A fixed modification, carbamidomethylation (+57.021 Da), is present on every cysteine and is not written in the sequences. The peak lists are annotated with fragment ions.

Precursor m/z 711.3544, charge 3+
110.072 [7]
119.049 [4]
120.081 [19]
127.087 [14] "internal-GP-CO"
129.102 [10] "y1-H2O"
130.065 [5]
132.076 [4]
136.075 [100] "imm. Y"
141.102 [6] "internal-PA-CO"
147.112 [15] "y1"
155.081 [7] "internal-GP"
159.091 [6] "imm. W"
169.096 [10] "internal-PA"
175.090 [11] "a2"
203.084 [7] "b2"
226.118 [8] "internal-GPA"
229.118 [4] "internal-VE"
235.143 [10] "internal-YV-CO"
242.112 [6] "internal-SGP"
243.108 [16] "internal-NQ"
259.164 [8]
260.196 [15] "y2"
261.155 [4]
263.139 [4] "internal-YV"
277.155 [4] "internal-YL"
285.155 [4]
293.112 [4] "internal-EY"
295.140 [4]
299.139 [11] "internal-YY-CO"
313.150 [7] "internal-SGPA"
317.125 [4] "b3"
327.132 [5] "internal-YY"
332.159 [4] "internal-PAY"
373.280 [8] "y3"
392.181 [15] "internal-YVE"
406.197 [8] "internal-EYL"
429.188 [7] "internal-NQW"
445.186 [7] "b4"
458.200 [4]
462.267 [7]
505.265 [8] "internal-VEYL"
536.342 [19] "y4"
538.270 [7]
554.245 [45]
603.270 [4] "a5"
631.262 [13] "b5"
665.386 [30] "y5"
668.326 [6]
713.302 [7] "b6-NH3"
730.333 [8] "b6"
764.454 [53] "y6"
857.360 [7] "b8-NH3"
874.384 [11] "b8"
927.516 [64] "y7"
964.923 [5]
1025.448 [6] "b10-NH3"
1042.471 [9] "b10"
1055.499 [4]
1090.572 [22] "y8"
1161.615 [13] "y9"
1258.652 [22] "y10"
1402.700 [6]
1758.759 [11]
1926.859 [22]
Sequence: AMNQWVSGPAYYVEYLIK - 0.99
Chemical formula: C101H146N22O27S | Precursor mass error: -1.6 ppm | Explained intensity: 78% | Source protein: Fetuin-B (Fetub, Q9QXC1) | Species: Mus musculus | Measured neutral mass: 2131.041 Da | Order not shown by the fragments: A1-M2, S7-G8

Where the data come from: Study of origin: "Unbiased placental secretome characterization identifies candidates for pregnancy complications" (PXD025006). Origin (species): Mus musculus. The study characterises the proteins secreted by mouse placental endocrine (junctional zone) trophoblasts to build a placental secretome map and find candidate biomarkers of pregnancy complications. Conditioned media and cells of primary trophoblast cultures, FACS-sorted endocrine trophoblasts, and plasma from pregnant and non-pregnant mice were analysed by LC-MS/MS. The protease here was trypsin. The instrument used was Q Exactive.